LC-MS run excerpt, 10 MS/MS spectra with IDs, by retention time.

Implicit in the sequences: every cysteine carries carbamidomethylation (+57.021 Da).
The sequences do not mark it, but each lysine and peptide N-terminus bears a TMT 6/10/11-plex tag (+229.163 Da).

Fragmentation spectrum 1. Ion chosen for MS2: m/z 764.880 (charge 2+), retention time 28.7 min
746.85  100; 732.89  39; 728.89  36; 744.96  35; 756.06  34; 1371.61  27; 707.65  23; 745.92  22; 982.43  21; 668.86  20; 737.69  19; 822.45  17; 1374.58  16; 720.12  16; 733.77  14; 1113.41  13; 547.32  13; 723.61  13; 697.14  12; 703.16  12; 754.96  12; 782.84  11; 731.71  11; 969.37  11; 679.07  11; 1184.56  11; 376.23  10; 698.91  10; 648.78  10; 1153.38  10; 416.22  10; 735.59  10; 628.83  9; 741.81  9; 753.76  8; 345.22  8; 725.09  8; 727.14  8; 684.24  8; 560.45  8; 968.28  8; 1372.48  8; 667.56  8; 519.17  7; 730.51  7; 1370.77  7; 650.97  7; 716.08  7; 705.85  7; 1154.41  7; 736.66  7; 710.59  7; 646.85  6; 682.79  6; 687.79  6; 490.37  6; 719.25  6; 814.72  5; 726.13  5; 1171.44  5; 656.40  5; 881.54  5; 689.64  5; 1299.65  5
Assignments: 345.22 b1, 376.23 y1, 416.22 b2, 490.37 y2, 519.17 a3, 547.32 b3, 735.59 y5, 756.06 parent-H2O++, 822.45 y6, 881.54 b6, 968.28 b7, 982.43 y7, 1113.41 y8, 1153.38 b9, 1154.41 b9 iso1, 1184.56 y9
Assignment: DAMCSSSANK, confident
Theoretical neutral mass: 1527.7427 Da
Protein: M-phase inducer phosphatase 3 (CDC25C, P30307)
Protein's organism: Homo sapiens

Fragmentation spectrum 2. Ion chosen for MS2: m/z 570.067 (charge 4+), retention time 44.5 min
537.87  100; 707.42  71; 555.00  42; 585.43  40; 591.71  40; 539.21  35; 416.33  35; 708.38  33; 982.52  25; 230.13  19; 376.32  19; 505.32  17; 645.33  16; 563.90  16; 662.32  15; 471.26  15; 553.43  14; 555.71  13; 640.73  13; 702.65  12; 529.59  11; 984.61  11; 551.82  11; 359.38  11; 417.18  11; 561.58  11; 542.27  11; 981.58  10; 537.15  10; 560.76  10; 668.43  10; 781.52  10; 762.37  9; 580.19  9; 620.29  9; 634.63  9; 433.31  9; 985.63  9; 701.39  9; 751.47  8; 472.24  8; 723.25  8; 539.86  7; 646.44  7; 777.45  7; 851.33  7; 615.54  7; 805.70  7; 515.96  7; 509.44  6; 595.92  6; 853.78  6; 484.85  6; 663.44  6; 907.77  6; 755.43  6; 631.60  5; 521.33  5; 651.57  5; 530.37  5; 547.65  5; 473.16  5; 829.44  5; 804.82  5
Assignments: 376.32 y1, 471.26 b7++, 505.32 y2, 553.43 b11+++, 555.00 y5++, 585.43 b9++, 591.71 b12+++, 620.29 y3, 668.43 b4, 751.47 y4, 755.43 b5, 762.37 y9++, 805.70 y10++, 829.44 b11++
Assignment: RPANSGELDKMDEK, confident
Theoretical neutral mass: 2276.2403 Da
Protein: Death-inducer obliterator 1 (DIDO1, Q9BTC0)
Protein's organism: Homo sapiens

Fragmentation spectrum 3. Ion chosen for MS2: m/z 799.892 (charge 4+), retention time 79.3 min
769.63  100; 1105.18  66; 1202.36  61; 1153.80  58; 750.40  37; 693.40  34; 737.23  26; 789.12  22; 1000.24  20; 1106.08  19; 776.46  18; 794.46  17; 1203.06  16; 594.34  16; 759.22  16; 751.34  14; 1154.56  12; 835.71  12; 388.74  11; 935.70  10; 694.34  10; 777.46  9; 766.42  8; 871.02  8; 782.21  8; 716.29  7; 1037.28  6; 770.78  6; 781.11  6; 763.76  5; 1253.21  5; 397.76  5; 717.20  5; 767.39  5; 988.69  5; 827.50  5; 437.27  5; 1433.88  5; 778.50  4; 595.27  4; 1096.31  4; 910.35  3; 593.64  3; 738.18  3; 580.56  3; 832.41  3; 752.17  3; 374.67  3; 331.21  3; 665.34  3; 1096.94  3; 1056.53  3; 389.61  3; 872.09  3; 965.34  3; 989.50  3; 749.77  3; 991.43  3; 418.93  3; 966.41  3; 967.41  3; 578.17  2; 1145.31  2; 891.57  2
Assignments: 331.21 y2, 418.93 y6++, 594.34 b3, 595.27 b3 iso1, 693.40 b4, 694.34 b4 iso1, 737.23 y17+++, 759.22 y11++, 766.42 a5, 769.63 y18+++, 776.46 b5-H2O, 794.46 b5, 827.50 y12++, 835.71 y20+++, 871.02 y13++, 891.57 b6, 935.70 y14++, 988.69 b7, 989.50 b7 iso1, 1000.24 y15++, 1056.53 y16++, 1105.18 y17++, 1153.80 y18++, 1202.36 y19++, 1433.88 b22++
Assignment: SYNVTPPPIEESHPYYQEIYNDRR, confident
Theoretical neutral mass: 3195.5464 Da
Protein: Bisphosphoglycerate mutase (BPGM, P07738)
Protein's organism: Homo sapiens

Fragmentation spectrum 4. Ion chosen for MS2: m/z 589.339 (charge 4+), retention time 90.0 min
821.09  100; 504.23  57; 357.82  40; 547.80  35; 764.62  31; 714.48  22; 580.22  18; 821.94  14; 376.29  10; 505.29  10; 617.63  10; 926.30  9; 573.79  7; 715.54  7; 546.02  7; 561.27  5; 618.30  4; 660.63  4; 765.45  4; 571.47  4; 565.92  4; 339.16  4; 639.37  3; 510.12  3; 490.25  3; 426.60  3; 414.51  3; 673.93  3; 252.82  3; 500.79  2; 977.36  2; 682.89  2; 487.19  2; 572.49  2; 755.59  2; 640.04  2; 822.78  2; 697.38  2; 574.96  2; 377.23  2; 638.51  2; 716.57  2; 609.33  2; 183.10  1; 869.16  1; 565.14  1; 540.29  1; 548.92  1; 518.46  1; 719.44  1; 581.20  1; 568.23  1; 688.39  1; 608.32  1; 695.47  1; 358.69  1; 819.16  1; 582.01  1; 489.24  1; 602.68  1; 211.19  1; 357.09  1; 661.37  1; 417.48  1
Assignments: 252.82 y2++, 357.82 y4++, 376.29 y1, 377.23 y1 iso1, 414.51 y5++, 504.23 y2, 505.29 y2 iso1, 565.92 b6++, 617.63 y3, 639.37 b7++, 673.93 b8-H2O++, 682.89 b8++, 714.48 y4, 715.54 y4 iso1, 764.62 b9++, 821.09 b10++, 926.30 b12++
Assignment: EGNQDKFSYLPIQK, confident
Theoretical neutral mass: 2353.3250 Da
Protein: Integrin alpha-6 (ITGA6, P23229)
Protein's organism: Homo sapiens

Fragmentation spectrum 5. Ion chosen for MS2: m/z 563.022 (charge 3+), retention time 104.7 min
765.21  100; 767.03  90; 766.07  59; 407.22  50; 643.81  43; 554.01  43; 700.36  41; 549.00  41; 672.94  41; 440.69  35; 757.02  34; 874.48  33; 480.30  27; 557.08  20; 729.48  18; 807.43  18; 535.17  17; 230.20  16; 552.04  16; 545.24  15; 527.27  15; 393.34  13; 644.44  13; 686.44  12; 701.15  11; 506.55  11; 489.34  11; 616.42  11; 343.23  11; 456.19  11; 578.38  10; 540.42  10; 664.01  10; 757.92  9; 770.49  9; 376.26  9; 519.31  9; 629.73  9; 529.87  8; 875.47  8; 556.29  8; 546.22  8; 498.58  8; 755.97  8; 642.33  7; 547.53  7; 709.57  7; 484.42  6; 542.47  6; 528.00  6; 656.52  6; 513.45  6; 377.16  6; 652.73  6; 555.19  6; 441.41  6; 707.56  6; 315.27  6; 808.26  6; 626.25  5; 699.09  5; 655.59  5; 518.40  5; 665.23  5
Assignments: 315.27 a1, 343.23 b1, 407.22 b3++, 456.19 b2 or b4++, 484.42 b5++, 557.08 parent-H2O+++, 578.38 b7++, 616.42 y9++, 643.81 b8++, 672.94 y10++, 700.36 b9++, 757.02 b10++, 874.48 y8, 875.47 y8 iso1
Assignment: LLKPGGMMLLR, confident
Theoretical neutral mass: 1686.0454 Da
Protein: tRNA N(3)-cytidine methyltransferase METTL2A (METTL2A, Q96IZ6)
Protein's organism: Homo sapiens

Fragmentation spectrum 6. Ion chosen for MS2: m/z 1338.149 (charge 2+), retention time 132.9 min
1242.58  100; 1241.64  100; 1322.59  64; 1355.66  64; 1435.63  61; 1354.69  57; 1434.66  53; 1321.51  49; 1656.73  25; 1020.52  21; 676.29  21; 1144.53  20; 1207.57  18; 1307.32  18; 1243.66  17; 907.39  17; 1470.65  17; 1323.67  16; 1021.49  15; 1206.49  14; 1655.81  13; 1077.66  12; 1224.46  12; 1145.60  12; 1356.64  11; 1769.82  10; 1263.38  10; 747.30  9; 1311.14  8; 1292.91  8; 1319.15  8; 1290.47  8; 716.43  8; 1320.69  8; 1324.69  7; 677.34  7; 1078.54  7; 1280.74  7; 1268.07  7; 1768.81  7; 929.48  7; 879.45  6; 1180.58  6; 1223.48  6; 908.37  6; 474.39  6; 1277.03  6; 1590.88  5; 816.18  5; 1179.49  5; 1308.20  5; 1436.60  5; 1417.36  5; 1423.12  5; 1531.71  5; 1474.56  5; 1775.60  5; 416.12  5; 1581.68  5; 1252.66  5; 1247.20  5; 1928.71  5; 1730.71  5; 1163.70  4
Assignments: 416.12 b1, 474.39 y4, 676.29 b3, 677.34 b3 iso1, 716.43 y6, 747.30 b4, 879.45 a5, 907.39 b5, 908.37 b5 iso1, 929.48 y8-NH3, 1020.52 b6, 1021.49 b6 iso1, 1077.66 b7, 1078.54 b7 iso1, 1144.53 y10, 1145.60 y10 iso1, 1206.49 b8, 1241.64 y11, 1321.51 b9, 1354.69 y12, 1434.66 b10, 1531.71 b11, 1581.68 y14-NH3, 1655.81 y15, 1768.81 y16
Assignment: WMEACLGEDLPPTTELEEGLR, confident
Theoretical neutral mass: 2674.2821 Da
Protein: Ras GTPase-activating-like protein IQGAP1 (IQGAP1, P46940)
Protein's organism: Homo sapiens

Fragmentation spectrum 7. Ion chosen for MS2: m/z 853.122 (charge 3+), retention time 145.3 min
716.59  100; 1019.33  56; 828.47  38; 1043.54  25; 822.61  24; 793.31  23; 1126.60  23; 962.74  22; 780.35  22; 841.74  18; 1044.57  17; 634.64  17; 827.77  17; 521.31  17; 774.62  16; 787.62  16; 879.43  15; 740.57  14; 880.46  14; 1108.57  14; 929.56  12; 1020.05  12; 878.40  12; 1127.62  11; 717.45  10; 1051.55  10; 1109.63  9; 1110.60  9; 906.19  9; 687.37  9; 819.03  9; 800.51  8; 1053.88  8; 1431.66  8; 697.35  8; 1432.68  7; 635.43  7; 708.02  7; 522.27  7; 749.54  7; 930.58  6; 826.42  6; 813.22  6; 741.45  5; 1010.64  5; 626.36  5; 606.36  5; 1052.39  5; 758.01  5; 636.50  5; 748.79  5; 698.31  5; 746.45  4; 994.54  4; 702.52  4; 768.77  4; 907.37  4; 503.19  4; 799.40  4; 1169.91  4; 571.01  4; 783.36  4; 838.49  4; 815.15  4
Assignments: 521.31 y6, 522.27 y6 iso1, 687.37 b5, 716.59 b11++, 800.51 b6, 906.19 b15++, 929.56 b7, 930.58 b7 iso1, 962.74 b16++, 1019.33 b17++, 1043.54 b8, 1044.57 b8 iso1, 1126.60 y12, 1127.62 y12 iso1, 1431.66 b11, 1432.68 b11 iso1
Assignment: FGPGVIENPQYPNPALLSLTGSG, fairly confident
Theoretical neutral mass: 2556.3427 Da
Protein: Ribitol 5-phosphate transferase FKRP (FKRP, Q9H9S5)
Protein's organism: Homo sapiens

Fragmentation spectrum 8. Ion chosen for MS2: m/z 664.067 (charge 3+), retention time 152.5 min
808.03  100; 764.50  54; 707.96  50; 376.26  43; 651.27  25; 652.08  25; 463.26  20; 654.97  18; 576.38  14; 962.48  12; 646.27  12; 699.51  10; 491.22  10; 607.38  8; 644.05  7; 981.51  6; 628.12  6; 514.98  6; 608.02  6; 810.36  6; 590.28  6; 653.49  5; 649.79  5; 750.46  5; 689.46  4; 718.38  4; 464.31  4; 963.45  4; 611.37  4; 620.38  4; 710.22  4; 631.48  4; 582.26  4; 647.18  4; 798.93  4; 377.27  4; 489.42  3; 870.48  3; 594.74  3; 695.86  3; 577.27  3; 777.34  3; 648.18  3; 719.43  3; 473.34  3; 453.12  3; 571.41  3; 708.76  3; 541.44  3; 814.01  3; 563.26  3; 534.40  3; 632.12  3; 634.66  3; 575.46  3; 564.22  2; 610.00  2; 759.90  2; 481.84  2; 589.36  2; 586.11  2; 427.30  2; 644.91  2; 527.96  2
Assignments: 376.26 y1, 377.27 y1 iso1, 463.26 y2, 464.31 y2 iso1, 576.38 y3, 577.27 y3 iso1, 607.38 b3, 651.27 b9++, 689.46 y4, 707.96 b10++, 718.38 b4-H2O, 764.50 b11++, 808.03 b12++, 962.48 b6, 963.45 b6 iso1
Assignment: TFEEILPEIIISK, confident
Theoretical neutral mass: 1989.1804 Da
Protein: Serine/threonine-protein kinase haspin (HASPIN, Q8TF76)
Protein's organism: Homo sapiens

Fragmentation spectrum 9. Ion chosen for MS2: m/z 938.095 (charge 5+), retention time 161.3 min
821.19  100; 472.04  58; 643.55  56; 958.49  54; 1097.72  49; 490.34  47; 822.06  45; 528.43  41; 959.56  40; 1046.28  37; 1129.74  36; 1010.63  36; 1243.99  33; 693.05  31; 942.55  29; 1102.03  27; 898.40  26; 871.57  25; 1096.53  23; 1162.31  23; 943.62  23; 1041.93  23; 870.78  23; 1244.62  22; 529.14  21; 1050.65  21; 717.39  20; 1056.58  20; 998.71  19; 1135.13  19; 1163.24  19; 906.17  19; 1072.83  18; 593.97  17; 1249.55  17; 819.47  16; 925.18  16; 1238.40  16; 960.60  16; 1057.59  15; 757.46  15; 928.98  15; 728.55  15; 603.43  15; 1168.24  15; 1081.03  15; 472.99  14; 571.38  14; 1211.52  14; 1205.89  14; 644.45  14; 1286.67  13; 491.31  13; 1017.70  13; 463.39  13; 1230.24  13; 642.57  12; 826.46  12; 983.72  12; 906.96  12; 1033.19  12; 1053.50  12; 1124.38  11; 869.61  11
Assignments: 472.04 y6++, 490.34 y2, 491.31 y2 iso1, 571.38 b3, 603.43 y3, 693.05 b11++, 717.39 y4, 757.46 b5, 826.46 b6-H2O or y20+++, 898.40 y22+++, 942.55 y6, 958.49 b7, 959.56 b7 iso1, 1056.58 y7, 1057.59 y7 iso1, 1211.52 y32+++, 1243.99 y33+++
Assignment: DLIADSNPMVVANAVAALSEISESHPNSNLLDLNPQNINK, fairly confident
Theoretical neutral mass: 4685.4376 Da
Protein: AP-2 complex subunit beta (AP2B1, P63010)
Protein's organism: Homo sapiens

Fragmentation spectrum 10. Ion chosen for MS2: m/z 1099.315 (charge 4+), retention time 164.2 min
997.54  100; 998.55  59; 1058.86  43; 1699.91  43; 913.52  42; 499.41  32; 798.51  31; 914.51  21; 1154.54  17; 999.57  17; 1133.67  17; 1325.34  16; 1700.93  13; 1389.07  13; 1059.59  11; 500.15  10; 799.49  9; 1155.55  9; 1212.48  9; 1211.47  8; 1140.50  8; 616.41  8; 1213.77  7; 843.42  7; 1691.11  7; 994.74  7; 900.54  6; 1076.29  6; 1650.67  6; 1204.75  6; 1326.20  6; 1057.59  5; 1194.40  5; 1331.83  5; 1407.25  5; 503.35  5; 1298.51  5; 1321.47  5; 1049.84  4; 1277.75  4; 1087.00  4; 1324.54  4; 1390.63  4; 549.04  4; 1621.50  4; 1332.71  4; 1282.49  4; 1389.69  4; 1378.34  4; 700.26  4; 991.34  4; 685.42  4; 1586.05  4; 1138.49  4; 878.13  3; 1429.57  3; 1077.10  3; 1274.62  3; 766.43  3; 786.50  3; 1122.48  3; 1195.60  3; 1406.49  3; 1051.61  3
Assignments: 499.41 y11++, 503.35 y5, 616.41 y6, 685.42 b4, 786.50 y8, 798.51 b5, 799.49 b5 iso1, 843.42 y9, 900.54 y10, 913.52 b6, 914.51 b6 iso1, 994.74 y19++, 997.54 y11, 998.55 y11 iso1, 1058.86 b17++, 1122.48 b19++, 1140.50 y22++, 1154.54 b9, 1155.55 b9 iso1, 1213.77 y23++, 1277.75 y24++
Assignment: IDNLIDPGSPFLELSQFAGYQLYDNEEVPGGGIITGIGR, fairly confident
Theoretical neutral mass: 4393.2321 Da
Protein: Methylcrotonoyl-CoA carboxylase beta chain, mitochondrial (MCCC2, Q9HCC0)
Protein's organism: Homo sapiens

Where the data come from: The specimen is from Homo sapiens. Conditions of this sample: fraction: 18. Enzymatic digestion was performed using trypsin. The measurements used Orbitrap Fusion Lumos as the mass spectrometer and CID for fragmentation. Fragment m/z values are accurate only to about 0.5.